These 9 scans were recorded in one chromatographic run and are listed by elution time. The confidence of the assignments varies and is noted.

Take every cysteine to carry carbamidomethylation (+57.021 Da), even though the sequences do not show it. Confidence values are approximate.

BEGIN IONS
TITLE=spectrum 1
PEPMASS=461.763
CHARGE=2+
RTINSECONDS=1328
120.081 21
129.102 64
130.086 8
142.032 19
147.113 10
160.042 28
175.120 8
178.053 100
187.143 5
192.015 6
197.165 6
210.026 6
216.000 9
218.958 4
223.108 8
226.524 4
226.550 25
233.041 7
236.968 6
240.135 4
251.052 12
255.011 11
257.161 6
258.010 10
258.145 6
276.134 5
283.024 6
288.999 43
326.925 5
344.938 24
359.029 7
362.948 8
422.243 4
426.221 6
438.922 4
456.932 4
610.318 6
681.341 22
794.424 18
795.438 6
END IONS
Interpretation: KLAGMFQK, probability 99%
Fragment matches: 147.113 y1, 422.243 y3, 681.341 y6, 794.424 y7, 129.102 y1-H2O, 130.086 y1-NH3, 257.161 y2-H2O, 258.145 y2-NH3, 120.081 imm(F)

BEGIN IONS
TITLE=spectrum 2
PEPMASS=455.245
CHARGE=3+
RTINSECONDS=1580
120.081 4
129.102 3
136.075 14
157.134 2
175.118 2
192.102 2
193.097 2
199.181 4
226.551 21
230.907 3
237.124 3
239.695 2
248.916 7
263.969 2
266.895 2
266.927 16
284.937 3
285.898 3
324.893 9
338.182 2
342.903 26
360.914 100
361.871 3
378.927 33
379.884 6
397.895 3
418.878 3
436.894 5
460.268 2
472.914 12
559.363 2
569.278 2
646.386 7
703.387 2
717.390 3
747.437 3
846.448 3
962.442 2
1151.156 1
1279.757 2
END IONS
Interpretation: LLAGYEEEGRVK, probability 90%
Fragment matches: 717.390 y6, 846.448 y7, 569.278 y10^2, 962.442 b9, 129.102 y1-H2O, 199.181 a2, 136.075 imm(Y)

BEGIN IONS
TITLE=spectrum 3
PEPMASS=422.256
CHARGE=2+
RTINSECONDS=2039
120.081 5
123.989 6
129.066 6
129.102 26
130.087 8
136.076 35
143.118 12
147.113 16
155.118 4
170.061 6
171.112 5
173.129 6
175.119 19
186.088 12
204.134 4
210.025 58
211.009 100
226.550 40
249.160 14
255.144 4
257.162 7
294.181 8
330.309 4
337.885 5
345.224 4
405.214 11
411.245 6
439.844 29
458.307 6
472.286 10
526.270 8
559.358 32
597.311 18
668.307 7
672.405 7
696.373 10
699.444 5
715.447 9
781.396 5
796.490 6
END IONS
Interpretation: GAGVTLIGR, probability 99%
Fragment matches: 175.119 y1, 345.224 y3, 458.307 y4, 559.358 y5, 715.447 y7, 129.066 b2, 186.088 b3

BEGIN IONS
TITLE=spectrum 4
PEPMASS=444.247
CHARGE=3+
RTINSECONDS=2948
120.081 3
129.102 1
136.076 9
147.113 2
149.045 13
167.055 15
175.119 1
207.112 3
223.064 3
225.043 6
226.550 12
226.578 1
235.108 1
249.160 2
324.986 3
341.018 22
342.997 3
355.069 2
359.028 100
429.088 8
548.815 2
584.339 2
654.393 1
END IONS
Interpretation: YAAYAFTVIRR, probability 90%
Fragment matches: 175.119 y1, 548.815 y9^2, 584.339 y10^2, 235.108 b2, 207.112 a2, 120.081 imm(F), 136.076 imm(Y)

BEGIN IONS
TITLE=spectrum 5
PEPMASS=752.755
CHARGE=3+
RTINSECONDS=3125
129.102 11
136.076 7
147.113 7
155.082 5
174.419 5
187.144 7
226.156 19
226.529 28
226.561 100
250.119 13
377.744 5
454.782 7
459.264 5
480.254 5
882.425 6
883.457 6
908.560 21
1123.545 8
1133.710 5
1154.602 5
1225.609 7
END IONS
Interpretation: NGPFEVHTAAVPKPGPGQILVK, probability 60%; or something else, probability 40%
Fragment matches: 147.113 y1, 377.744 y7^2, 908.560 y9, 454.782 y9^2, 1133.710 y11, 882.425 b8, 1123.545 b11, 129.102 y1-H2O

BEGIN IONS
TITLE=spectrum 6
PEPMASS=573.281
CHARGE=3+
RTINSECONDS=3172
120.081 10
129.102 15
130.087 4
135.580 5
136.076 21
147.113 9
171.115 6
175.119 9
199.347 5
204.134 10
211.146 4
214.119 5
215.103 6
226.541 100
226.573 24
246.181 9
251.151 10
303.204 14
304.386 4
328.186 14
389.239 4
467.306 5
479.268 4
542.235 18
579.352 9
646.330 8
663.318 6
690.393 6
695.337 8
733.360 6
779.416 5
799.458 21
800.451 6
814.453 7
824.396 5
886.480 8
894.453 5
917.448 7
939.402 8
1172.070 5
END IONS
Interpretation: LHLDSEEDAEYIVGK, probability 99%
Fragment matches: 147.113 y1, 204.134 y2, 303.204 y3, 579.352 y5, 894.453 y8, 251.151 b2, 479.268 b4, 695.337 b6, 939.402 b8, 129.102 y1-H2O, 130.087 y1-NH3, 690.393 y6-H2O, 136.076 imm(Y)

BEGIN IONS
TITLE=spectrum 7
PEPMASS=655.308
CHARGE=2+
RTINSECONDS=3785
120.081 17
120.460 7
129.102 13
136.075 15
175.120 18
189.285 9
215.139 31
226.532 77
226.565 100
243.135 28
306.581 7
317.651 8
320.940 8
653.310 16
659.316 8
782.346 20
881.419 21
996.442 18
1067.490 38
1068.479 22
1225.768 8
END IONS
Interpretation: LEADVEEFAMR, probability 99%
Fragment matches: 175.120 y1, 653.310 y5, 782.346 y6, 881.419 y7, 996.442 y8, 1067.490 y9, 243.135 b2, 215.139 a2, 120.081 imm(F)

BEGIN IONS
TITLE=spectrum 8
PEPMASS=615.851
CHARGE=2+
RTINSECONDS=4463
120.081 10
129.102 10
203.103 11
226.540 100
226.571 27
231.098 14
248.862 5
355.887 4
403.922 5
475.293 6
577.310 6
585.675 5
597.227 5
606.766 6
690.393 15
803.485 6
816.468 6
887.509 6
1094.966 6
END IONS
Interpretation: TELAELVSQIK, probability 90%
Fragment matches: 475.293 y4, 816.468 y7, 887.509 y8, 231.098 b2, 129.102 y1-H2O, 203.103 a2

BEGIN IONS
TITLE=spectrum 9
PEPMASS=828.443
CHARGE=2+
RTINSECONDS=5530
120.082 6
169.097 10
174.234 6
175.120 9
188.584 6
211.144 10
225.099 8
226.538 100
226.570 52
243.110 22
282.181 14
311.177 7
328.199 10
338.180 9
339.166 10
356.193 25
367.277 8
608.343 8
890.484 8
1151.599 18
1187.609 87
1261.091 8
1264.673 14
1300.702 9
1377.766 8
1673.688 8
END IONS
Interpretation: QNLLPAELCTILDR, probability 90%
Fragment matches: 175.120 y1, 890.484 y7, 1187.609 y10, 1300.702 y11, 243.110 b2, 356.193 b3, 225.099 b2-H2O, 338.180 b3-H2O, 339.166 b3-NH3, 328.199 a3, 169.097 int PA, 211.144 int LP, 282.181 int LPA

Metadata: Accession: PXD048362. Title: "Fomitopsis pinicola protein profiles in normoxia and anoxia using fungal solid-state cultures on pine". Taxon: Fomitopsis pinicola. Shotgun proteomics compared the brown-rot fungus Fomitopsis pinicola grown in solid-state culture on pine wood under normoxia (air) and anoxia (nitrogen). The aim was to characterise the molecular changes, including wood-degrading enzymes, induced by each atmosphere. enzyme=trypsin. The mass spectrometer was Orbitrap Exploris 480.